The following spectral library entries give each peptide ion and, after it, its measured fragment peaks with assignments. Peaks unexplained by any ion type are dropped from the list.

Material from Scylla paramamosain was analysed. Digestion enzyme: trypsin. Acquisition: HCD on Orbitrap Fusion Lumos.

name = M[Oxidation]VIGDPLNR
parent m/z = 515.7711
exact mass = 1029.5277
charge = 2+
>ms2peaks
158.092/26 (y1-NH3)
175.119/155 (y1)
183.113/28 (b2-CH4SO)
183.149/23 (PL-CO internal)
211.144/20 (PL internal)
219.116/447 (a2)
247.111/100 (b2)
272.136/48 (y2-NH3)
296.197/50 (b3-CH4SO)
325.187/26 (PLN internal)
360.195/56 (b3)
482.272/93 (y4-NH3)
499.298/999 (y4)
671.346/138 (y6)
767.411/58 (y7-NH3)
784.430/214 (y7)
883.498/33 (y8)
Certainty: high

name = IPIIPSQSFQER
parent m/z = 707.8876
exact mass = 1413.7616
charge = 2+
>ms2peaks
101.071/17 (imm. Q)
120.081/34 (imm. F)
157.097/10 (PS-CO internal)
158.092/15 (y1-NH3)
175.119/104 (y1)
183.149/321 (a2)
185.092/16 (PS internal)
199.181/19 (II-CO internal)
211.144/519 (b2)
216.098/15 (SQ internal)
227.175/11 (II internal)
276.135/11 (FQ internal)
295.140/29 (PSQ-H2O internal)
296.233/17 (a3)
304.162/11 (y2)
306.218/31 (b3-H2O)
313.151/29 (PSQ internal)
324.228/162 (b3)
363.166/12 (QSF internal)
400.183/22 (PSQS internal)
409.318/30 (a4)
415.194/18 (y3-NH3)
432.220/14 (y3)
437.312/33 (b4)
489.735/28 (y8^2+)
547.250/11 (PSQSF internal)
579.289/21 (y4)
666.320/44 (y5)
675.309/16 (PSQSFQ internal)
777.352/15 (y6-NH3)
794.379/34 (y6)
864.384/11 (y7-NH3)
881.411/108 (y7)
960.453/66 (y8-H2O)
961.437/66 (y8-NH3)
978.463/999 (y8)
1074.521/13 (y9-NH3)
1091.548/167 (y9)
1204.632/105 (y10)
1301.685/39 (y11)
Certainty: high